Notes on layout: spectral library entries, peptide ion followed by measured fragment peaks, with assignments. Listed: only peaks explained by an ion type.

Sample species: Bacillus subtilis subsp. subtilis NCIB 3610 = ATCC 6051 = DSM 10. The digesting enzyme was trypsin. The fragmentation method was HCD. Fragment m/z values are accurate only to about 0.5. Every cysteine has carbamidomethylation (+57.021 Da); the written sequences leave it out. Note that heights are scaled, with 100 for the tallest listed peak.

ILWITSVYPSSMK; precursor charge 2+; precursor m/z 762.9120
227.22 39 <b2>; 278.22 6 <y2>; 365.16 11 <y3>; 413.24 48 <b3>; 414.15 7 <b3 isotope>; 452.14 7 <y4>; 498.28 5 <a4>; 526.25 9 <b4>; 531.15 7 <y5-H2O>; 549.20 98 <y5>;
550.12 18 <y5 isotope>; 609.30 6 <b5-H2O>; 712.27 41 <y6>; 713.29 9 <y6 isotope>; 811.32 20 <y7>; 898.37 37 <y8>; 899.38 11 <y8 isotope>; 981.39 8 <y9-H2O>; 999.42 100 <y9>; 1000.51 34 <y9 isotope>
Assignment confidence: almost certain

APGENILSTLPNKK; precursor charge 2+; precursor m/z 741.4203
226.17 25 <b3>; 275.17 21 <y2>; 327.16 11 <a4>; 355.11 21 <b4>; 452.14 17 <b5-NH3>; 468.24 11 <y4-H2O>; 469.19 29 <b5>; 486.23 100 <y4>; 554.16 15 <a6>; 565.19 11 <b6-NH3>;
582.26 16 <b6>; 599.27 13 <y5>; 700.32 10 <y6>; 706.38 51 <y13²⁺>; 787.32 29 <y7>; 900.48 28 <y8>
Assignment confidence: almost certain

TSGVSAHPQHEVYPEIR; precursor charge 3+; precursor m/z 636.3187
209.17 11 <y3²⁺>; 246.10 35 <b3>; 257.78 11 <y4²⁺>; 288.19 99 <y2>; 317.15 26 <a4>; 345.13 17 <b4>; 404.16 12 <a5>; 424.19 29 <b9-H2O²⁺>; 497.23 15 <y4-NH3>; 514.24 74 <y4>;
515.22 12 <y4 isotope>; 521.82 68 <y8²⁺>; 566.43 20 <b11²⁺>; 602.84 17 <y16³⁺>; 615.95 14 <b12²⁺>; 677.28 59 <y5>; 678.26 13 <y5 isotope>; 702.97 33 <y11²⁺>; 738.52 16 <y12²⁺>; 776.27 53 <y6>;
777.35 13 <y6 isotope>; 782.05 100 <y13²⁺>; 831.53 24 <y14²⁺>; 859.68 72 <y15²⁺>; 903.70 49 <y16²⁺>; 905.42 44 <y7>; 906.51 12 <y7 isotope>; 1170.55 11 <y9>
Assignment confidence: almost certain

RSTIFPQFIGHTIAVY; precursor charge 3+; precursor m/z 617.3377
226.12 7 <b2-H2O>; 227.18 27 <b2-NH3>; 281.17 9 <y2>; 458.21 13 <b4>; 489.47 6 <b8²⁺>; 577.31 7 <a5>; 605.51 40 <b5>; 643.02 23 <b11²⁺>; 684.44 42 <b12-H2O²⁺ or b6-H2O>; 693.52 53 <b12²⁺>;
741.05 33 <b13-H2O²⁺>; 749.97 34 <b13²⁺>; 776.32 10 <b14-H2O²⁺>; 785.66 100 <b14²⁺>; 830.39 9 <b7>; 835.12 17 <b15²⁺>; 1090.69 7 <b9>; 1147.58 11 <b10>
Assignment confidence: almost certain